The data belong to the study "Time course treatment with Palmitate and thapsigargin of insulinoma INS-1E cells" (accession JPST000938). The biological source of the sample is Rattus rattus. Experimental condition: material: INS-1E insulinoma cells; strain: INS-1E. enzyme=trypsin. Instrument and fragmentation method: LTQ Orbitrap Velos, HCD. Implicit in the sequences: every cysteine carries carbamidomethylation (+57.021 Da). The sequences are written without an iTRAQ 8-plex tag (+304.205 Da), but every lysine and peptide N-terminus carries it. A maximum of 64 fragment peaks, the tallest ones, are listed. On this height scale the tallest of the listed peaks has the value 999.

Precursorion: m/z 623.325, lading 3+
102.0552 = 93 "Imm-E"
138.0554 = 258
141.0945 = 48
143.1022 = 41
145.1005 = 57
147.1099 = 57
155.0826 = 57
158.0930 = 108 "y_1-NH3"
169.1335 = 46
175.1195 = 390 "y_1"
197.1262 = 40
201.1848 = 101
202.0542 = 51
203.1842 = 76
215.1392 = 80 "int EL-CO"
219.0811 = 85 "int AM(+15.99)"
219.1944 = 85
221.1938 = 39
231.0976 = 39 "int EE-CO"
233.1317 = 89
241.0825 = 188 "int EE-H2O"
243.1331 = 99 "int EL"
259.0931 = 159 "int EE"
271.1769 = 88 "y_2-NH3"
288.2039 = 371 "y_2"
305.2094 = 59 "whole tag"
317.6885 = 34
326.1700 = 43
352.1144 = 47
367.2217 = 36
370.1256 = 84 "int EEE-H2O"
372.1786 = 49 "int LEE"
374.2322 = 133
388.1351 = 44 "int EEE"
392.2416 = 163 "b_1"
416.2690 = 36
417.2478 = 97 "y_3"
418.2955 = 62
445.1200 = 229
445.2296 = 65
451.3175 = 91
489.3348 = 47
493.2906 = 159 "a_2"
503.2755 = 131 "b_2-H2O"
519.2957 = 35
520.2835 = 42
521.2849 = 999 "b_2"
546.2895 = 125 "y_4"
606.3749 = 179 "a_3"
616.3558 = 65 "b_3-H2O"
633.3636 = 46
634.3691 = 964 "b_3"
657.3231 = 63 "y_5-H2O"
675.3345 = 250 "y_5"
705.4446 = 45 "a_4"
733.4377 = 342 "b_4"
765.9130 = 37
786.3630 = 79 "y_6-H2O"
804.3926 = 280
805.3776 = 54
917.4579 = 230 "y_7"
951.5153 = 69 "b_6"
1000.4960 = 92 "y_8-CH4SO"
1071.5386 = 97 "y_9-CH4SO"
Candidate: SELVAM(+15.99)LEEEELR (prob. 99%)
Calculated mass: 1866.9551 Da
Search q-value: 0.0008
Source protein: ADP-ribosylation factor-like protein 1 (Arl1, P61212)
Precursor neutral mass: 1866.953 Da